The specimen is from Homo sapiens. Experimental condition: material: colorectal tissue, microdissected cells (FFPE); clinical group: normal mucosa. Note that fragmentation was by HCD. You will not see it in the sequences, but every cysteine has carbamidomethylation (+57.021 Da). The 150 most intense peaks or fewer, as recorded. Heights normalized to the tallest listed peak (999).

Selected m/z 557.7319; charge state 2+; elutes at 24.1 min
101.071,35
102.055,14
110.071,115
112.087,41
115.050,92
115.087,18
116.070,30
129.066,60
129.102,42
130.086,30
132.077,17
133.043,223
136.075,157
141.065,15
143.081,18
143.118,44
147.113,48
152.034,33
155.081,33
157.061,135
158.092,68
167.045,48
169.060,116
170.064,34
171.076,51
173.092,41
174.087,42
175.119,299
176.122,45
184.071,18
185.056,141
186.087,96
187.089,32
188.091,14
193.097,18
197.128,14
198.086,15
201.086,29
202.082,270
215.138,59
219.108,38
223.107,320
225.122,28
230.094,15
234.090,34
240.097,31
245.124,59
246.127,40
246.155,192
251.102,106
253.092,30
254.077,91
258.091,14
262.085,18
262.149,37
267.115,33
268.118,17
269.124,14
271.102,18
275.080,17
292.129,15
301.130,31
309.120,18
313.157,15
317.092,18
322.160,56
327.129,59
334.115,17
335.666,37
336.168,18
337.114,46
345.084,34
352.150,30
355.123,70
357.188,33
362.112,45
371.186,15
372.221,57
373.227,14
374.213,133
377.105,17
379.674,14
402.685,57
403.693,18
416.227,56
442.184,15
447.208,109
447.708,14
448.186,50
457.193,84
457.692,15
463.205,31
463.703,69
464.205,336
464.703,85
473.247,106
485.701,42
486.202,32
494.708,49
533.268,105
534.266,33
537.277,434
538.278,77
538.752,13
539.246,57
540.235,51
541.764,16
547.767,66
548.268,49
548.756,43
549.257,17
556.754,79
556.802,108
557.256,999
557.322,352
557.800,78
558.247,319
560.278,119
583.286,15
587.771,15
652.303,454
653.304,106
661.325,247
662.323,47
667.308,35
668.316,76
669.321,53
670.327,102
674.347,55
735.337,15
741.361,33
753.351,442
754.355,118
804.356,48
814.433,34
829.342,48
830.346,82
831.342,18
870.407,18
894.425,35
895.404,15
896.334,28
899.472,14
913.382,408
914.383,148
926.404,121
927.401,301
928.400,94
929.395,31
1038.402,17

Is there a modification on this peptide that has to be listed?
Negative.

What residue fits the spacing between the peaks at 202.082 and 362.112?
Measured gap 160.030 versus residue mass 160.031: a match to cysteine (C) with carbamidomethylation.

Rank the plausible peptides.
SNCTDYQAR (secure, 99%)

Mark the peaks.
652.303 y5+
753.351 y6+
537.277 y4+
913.382 y7+
175.119 y1+
202.082 b2+
133.043 immonium C(cam)
246.155 y2+
136.075 immonium Y
914.383 y7+ iso1
185.056 b2-NH3+
374.213 y3+
754.355 y6+ iso1
653.304 y5+ iso1
457.193 y7++
538.278 y4+ iso1
158.092 y1-NH3+
448.186 y7-H2O++
362.112 b3+
176.122 y1+ iso1
174.087 a2+
112.087 immonium R-NH3
101.071 immonium Q
345.084 b3-NH3+
357.188 y3-NH3+
184.071 b2-H2O+
334.115 a3+
735.337 y6-H2O+
457.692 y7++ iso1

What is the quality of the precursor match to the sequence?
That is an error of -1.5 ppm, since the calculated m/z is 557.7327.

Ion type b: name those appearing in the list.
b2 and b3.

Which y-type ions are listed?
y1, y2, y3, y4, y5, y6 and y7.